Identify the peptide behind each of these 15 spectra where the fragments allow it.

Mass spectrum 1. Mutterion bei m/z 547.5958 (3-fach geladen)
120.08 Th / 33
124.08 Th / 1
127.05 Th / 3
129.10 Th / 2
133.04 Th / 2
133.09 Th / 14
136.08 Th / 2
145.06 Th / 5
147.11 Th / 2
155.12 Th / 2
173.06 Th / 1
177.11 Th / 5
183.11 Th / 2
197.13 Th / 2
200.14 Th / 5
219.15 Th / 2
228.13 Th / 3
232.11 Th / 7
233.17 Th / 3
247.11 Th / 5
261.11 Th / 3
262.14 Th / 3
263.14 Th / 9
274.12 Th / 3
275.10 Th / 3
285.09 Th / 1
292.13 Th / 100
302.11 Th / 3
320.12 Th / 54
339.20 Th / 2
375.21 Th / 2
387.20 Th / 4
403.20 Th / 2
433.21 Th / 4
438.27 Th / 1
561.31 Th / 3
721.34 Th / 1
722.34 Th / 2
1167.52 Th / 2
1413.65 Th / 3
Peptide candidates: no confident match

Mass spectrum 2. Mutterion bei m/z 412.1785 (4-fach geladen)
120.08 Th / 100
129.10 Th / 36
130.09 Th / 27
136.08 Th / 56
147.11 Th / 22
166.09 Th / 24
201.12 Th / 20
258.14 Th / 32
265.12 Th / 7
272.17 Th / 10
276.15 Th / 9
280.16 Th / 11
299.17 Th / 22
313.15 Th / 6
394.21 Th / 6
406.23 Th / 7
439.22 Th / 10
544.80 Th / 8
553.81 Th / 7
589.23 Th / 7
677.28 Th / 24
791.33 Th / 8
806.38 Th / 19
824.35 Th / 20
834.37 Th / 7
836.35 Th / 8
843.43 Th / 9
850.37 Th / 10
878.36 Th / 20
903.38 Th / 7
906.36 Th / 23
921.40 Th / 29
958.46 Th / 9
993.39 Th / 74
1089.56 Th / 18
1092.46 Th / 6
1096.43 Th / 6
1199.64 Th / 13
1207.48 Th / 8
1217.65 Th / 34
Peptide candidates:
#1 DLLTAYYDVDYEK + a calcium ion in place of two protons (+37.947 Da) (site open) - strong
Ions assigned: 993.39 is b_8 | 136.08 is Y immonium | 129.10 is y_1-H2O | 258.14 is y_2-H2O | 130.09 is y_1-NH3 | 147.11 is y_1 | 878.36 is b_7 | 850.37 is a_7 | 439.22 is y_3 | 276.15 is y_2 | 1207.48 is b_10 | 1092.46 is b_9

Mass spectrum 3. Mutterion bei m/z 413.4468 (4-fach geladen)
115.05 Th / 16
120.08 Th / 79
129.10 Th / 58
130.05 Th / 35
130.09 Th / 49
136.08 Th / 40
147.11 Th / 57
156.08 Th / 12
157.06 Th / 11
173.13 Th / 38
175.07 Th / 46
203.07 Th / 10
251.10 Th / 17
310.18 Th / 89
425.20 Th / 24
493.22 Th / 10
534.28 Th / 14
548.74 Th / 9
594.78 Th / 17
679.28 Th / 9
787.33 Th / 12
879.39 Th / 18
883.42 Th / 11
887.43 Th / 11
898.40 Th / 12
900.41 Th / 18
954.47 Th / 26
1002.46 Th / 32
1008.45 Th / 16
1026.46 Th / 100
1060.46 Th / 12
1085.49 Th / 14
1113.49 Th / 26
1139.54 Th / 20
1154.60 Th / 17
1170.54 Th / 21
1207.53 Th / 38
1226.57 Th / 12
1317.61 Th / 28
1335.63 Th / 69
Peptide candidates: unidentified

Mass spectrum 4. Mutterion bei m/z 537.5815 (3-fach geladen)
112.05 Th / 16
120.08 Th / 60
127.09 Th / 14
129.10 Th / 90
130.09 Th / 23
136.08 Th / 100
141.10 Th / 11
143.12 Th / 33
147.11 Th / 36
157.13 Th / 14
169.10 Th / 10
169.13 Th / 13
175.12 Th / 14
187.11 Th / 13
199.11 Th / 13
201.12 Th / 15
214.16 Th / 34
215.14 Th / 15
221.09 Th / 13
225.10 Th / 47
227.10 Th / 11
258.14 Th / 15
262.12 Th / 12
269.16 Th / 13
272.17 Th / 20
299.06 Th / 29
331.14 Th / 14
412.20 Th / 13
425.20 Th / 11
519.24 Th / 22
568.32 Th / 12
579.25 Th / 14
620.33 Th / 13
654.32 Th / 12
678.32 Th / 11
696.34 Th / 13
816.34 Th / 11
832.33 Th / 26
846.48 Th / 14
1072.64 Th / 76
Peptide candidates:
#1 ESGHSVVVDSEESHL - weak
Ions assigned: 579.25 is b_6-H2O | 696.34 is b_7 | 269.16 is y_2 | 678.32 is b_7-H2O | 816.34 is y_7

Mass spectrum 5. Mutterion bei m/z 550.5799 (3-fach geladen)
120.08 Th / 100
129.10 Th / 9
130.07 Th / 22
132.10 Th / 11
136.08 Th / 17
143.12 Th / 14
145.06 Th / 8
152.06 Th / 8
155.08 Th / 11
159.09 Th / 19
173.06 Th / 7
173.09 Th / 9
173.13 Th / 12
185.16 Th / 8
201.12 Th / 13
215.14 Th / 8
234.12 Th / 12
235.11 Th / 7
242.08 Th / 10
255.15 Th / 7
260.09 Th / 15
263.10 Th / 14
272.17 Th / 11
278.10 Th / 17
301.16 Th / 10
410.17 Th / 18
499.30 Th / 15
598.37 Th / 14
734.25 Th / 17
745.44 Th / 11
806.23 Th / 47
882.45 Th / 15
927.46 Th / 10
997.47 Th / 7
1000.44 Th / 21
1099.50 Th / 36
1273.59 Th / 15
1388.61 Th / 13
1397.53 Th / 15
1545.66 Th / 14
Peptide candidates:
#1 NFDFEDVFVNIPR plus a calcium ion in place of two protons (+37.947 Da), site not determined - strong
Ions assigned: 120.08 is F immonium | 806.23 is b_6 | 410.17 is int. FDF | 499.30 is y_4 | 1273.59 is y_10 | 598.37 is y_5 | 1388.61 is y_11 | 234.12 is a_2 | 272.17 is y_2 | 745.44 is y_6 | 997.47 is y_8 | 255.15 is y_2-NH3

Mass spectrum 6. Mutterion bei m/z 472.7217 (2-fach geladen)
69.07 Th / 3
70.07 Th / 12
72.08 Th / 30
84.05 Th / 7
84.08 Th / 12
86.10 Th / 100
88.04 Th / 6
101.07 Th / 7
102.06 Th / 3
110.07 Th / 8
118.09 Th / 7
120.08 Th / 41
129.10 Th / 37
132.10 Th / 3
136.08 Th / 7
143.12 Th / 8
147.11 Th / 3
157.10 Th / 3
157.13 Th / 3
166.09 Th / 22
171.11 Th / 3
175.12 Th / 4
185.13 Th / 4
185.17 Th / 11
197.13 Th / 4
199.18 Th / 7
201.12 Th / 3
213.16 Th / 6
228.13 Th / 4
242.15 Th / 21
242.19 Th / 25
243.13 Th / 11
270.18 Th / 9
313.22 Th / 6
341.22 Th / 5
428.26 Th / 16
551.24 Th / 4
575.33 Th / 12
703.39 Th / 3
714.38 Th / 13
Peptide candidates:
#1 SGKYDLDF - very weak
Ions assigned: 86.10 is L/I immonium | 120.08 is F immonium | 166.09 is y_1 | 84.08 is K-NH3 immonium | 136.08 is Y immonium | 88.04 is D immonium | 551.24 is b_5

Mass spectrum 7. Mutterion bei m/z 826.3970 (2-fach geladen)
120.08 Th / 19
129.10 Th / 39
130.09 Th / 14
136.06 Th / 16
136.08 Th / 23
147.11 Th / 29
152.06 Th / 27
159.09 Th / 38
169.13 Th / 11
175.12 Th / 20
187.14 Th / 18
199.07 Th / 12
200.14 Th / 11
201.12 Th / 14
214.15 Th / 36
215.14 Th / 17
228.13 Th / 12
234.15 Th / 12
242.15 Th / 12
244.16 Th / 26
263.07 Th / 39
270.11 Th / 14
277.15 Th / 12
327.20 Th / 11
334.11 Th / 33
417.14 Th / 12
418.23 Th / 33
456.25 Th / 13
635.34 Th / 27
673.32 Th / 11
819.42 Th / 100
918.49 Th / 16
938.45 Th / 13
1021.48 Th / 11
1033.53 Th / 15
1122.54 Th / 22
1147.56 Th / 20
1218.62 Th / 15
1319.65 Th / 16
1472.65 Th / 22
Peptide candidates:
#1 TLWETGEVQSQ(+0.98)SASK - very weak
#2 TLWETGEVQ(+0.98)SQSASK - very weak
These differ only in where the modification sits.
Ions assigned (best match): 129.10 is y_1-H2O | 159.09 is W immonium | 147.11 is y_1 | 1122.54 is y_11 | 187.14 is a_2 | 215.14 is b_2 | 130.09 is y_1-NH3 | 234.15 is y_2 | 1021.48 is y_10

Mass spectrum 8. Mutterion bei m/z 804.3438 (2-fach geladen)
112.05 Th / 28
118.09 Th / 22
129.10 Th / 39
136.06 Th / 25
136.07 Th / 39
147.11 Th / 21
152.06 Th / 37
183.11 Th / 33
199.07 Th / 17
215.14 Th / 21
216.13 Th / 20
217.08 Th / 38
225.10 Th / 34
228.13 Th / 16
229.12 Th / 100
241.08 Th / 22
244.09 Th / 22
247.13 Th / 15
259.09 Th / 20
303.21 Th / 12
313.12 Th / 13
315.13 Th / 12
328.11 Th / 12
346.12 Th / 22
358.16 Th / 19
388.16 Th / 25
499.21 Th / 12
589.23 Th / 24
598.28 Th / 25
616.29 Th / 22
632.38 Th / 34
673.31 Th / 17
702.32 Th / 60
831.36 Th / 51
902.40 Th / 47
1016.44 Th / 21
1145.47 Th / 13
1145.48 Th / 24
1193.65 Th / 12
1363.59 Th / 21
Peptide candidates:
#1 SHYSNIEANESEEV - very strong
Ions assigned: 229.12 is y_2-H2O | 702.32 is b_6 | 831.36 is b_7 | 902.40 is b_8 | 136.07 is Y immonium | 217.08 is int. ES | 225.10 is b_2 | 388.16 is b_3 | 589.23 is b_5 | 1145.48 is b_10 | 244.09 is int. NE | 346.12 is int. ESE | 118.09 is y_1 | 241.08 is int. EE-H2O | 1016.44 is b_9 | 259.09 is int. EE | 358.16 is y_3-H2O | 199.07 is int. ES-H2O | 228.13 is int. NI | 247.13 is y_2 | 315.13 is int. EAN | 328.11 is int. ESE-H2O

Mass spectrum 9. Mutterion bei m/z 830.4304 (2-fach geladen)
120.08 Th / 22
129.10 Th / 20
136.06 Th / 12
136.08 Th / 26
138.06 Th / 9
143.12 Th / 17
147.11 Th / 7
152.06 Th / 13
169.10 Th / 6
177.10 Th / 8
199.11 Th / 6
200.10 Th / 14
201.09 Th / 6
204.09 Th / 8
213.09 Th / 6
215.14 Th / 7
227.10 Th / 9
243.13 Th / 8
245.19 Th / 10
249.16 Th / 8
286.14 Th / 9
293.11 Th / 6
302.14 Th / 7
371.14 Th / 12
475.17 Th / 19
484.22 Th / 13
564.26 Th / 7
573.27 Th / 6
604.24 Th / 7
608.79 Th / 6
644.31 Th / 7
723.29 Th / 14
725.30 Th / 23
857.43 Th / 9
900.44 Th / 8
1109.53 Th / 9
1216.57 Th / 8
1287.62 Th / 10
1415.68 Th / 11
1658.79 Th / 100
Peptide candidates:
#1 TKGDTPASAASTGAAQII - strong
Ions assigned: 1415.68 is b_16 | 245.19 is y_2 | 1287.62 is b_15 | 1216.57 is b_14 | 900.44 is b_10 | 564.26 is b_13-H2O²⁺ | 644.31 is b_15²⁺ | 573.27 is b_13²⁺ | 608.79 is b_14²⁺

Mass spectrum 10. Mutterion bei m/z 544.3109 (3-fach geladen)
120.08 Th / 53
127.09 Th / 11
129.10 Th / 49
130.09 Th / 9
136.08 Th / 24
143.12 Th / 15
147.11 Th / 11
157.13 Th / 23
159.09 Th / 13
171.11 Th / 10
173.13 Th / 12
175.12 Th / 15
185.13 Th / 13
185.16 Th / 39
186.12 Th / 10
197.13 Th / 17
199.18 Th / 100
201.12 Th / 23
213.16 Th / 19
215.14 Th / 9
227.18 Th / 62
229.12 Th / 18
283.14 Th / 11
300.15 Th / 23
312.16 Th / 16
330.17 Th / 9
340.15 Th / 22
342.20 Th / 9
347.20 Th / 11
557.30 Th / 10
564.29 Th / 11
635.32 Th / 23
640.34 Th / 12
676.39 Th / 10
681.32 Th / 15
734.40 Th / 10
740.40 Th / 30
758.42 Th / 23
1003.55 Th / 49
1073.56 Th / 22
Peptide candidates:
#1 LLQTHFKKSVDEGK selected as M+1 - weak
Ions assigned: 199.18 is a_2 | 227.18 is b_2 | 120.08 is F immonium | 129.10 is y_1-H2O | 740.40 is b_6 | 147.11 is y_1 | 186.12 is y_2-H2O | 130.09 is y_1-NH3

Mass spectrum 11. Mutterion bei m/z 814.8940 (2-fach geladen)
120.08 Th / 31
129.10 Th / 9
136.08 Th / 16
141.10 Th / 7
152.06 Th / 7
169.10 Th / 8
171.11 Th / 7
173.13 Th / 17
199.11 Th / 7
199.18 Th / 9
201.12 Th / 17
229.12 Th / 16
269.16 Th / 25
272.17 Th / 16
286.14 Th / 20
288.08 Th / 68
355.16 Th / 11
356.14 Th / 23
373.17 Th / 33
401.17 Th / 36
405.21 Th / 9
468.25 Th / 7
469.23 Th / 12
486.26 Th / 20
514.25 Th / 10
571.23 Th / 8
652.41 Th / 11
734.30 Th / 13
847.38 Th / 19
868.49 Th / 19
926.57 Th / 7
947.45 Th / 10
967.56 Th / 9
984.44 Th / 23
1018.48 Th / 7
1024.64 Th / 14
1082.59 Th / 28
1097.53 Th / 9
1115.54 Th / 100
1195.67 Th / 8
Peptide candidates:
#1 GDDLLPAGTEDYIHI - strong
Ions assigned: 1115.54 is y_10 | 288.08 is b_3 | 401.17 is b_4 | 373.17 is a_4 | 269.16 is y_2 | 486.26 is a_5 | 136.08 is Y immonium | 514.25 is b_5 | 947.45 is y_8 | 1097.53 is y_10-H2O | 571.23 is int. PAGTED | 1018.48 is y_9

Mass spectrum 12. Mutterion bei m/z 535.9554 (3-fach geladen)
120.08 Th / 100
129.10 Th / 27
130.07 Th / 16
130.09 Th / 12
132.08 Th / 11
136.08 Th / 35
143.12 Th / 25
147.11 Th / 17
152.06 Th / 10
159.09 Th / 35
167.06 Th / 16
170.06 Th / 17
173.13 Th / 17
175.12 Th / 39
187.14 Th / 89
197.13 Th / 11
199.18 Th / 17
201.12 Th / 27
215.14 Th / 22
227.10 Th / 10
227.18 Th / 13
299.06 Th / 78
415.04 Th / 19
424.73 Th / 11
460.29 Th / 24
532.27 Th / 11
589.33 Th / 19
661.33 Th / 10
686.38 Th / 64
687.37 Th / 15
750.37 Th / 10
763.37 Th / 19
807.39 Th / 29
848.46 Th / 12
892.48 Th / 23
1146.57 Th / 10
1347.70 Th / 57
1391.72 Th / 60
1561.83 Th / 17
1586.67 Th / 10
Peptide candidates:
#1 TIAIIAEGIPEALTR with a calcium ion in place of two protons (+37.947 Da) (unlocalised) - strong
Ions assigned: 187.14 is a_2 | 686.38 is y_6 | 1391.72 is y_13 | 175.12 is y_1 | 807.39 is b_8 | 460.29 is y_4 | 215.14 is b_2 | 589.33 is y_5 | 197.13 is b_2-H2O | 750.37 is b_7 | 1146.57 is b_11

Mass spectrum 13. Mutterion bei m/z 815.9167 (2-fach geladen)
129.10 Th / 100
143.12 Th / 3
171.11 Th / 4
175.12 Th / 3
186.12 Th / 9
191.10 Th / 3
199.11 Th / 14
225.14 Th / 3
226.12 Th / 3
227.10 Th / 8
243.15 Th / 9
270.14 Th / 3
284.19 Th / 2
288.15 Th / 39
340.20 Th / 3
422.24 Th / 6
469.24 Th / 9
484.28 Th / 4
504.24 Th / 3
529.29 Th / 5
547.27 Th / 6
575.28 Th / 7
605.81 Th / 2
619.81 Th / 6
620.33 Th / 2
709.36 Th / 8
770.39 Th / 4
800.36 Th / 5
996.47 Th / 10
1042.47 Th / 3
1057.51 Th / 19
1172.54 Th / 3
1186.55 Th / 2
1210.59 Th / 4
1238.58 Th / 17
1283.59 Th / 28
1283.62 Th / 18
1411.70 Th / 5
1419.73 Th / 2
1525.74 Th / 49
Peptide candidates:
#1 GGKPEPPAM(+57.02)PQPVPTA - weak
Ions assigned: 288.15 is y_3 | 469.24 is b_5 | 243.15 is b_3 | 484.28 is y_5 | 191.10 is y_2 | 270.14 is y_3-H2O | 340.20 is b_4 | 225.14 is b_3-H2O | 226.12 is b_3-NH3

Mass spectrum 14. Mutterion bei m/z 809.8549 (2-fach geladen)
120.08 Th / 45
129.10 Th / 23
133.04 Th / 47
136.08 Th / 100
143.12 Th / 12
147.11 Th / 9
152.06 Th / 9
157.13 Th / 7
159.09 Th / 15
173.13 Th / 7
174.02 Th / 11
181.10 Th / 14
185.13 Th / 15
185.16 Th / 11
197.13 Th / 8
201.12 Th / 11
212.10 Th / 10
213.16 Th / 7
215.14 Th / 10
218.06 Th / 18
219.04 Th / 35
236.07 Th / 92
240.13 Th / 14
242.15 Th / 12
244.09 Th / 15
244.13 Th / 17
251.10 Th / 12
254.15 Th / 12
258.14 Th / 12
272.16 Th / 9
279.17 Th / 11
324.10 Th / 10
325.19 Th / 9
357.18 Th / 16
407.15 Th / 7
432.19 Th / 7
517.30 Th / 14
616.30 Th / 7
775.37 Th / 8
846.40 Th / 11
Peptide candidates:
#1 LASAYGATELQDYC(+57.02)G - weak
Ions assigned: 136.08 is Y immonium | 236.07 is y_2 | 133.04 is C(cam) immonium | 218.06 is y_2-H2O | 357.18 is int. LQD | 185.13 is b_2 | 254.15 is b_3-H2O | 846.40 is b_9-H2O | 272.16 is b_3 | 325.19 is b_4-H2O | 407.15 is int. QDY | 616.30 is b_7-H2O | 157.13 is a_2

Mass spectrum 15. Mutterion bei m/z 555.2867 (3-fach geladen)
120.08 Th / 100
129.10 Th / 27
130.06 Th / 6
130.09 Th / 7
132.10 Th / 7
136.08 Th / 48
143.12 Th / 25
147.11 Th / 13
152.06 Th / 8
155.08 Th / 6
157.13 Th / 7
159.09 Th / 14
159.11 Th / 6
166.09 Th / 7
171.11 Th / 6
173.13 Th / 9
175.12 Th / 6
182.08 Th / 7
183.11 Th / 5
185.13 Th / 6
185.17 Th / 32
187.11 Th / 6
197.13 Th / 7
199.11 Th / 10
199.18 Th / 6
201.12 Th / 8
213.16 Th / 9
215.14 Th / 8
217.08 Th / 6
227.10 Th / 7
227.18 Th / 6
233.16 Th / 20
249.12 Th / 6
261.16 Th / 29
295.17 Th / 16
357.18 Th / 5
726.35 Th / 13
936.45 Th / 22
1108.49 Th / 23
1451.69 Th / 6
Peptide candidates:
#1 LVPELDTVVPLESSK plus a calcium ion in place of two protons (+37.947 Da), site not determined - very weak
Ions assigned: 185.17 is a_2 | 129.10 is y_1-H2O | 726.35 is y_13²⁺ | 147.11 is y_1 | 213.16 is b_2 | 130.09 is y_1-NH3 | 1451.69 is y_13

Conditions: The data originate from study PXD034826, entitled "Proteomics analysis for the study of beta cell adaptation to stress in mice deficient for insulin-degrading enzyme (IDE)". organism=Mus musculus. The study asks how deficiency of insulin-degrading enzyme (IDE) affects protein homeostasis and the unfolded protein response in pancreatic beta cells. Islets from three IDE knockout and three wild-type non-obese diabetic (NOD) mice were compared by label-free proteomics, each sample injected three times. Protease: trypsin. Spectrometer: timsTOF. Peaks come from MaxQuant's processed lists, in which most multiply charged fragments are given as 1+.